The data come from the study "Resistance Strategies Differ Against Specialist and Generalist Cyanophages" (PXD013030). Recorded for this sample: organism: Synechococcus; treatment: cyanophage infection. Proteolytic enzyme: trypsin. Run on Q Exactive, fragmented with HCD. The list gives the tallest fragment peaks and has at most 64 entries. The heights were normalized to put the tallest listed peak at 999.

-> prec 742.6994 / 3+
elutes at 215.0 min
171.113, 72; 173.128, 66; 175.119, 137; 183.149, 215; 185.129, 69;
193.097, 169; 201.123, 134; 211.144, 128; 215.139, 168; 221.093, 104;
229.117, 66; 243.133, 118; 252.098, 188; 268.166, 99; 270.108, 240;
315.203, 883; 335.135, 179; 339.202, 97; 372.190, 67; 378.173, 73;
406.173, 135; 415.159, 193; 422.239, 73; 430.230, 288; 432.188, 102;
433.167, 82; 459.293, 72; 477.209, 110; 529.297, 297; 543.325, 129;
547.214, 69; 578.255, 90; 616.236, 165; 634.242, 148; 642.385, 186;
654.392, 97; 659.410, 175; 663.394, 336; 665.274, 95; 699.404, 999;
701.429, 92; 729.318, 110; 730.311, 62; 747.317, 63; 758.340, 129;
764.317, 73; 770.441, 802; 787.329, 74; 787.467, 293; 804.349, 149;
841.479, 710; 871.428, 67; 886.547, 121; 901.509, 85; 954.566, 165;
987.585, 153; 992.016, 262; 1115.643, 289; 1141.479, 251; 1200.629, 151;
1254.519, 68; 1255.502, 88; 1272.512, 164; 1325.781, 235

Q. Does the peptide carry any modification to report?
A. No, nothing to report.

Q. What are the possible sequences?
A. GYNAATGEYVDMLAAGIVDPAK, secure

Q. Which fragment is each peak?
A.
171.113: GI internal
185.129: LA internal
193.097: a(2)
201.123: y(2)-NH3
221.093: b(2)
315.203: y(3)
335.135: b(3)
406.173: b(4)
430.230: y(4)
477.209: b(5)
529.297: y(5)
578.255: b(6)
642.385: y(6)
699.404: y(7)
764.317: b(8)
770.441: y(8)
841.479: y(9)
954.566: y(10)
1141.479: b(11)
1200.629: y(12)
1254.519: b(12)-H2O
1255.502: b(12)-NH3
1272.512: b(12)

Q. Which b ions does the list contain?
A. b2, b3, b4, b5, b6, b8, b11 and b12.

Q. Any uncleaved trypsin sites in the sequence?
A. None were missed.

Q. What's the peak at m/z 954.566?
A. m/z: 954.566 | Ion: y(10) | Description: the last 10 residues (LAAGIVDPAK), charge 1+

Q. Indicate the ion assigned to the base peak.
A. For m/z 699.404, the assignment is y(7): the last 7 residues (GIVDPAK), charge 1+.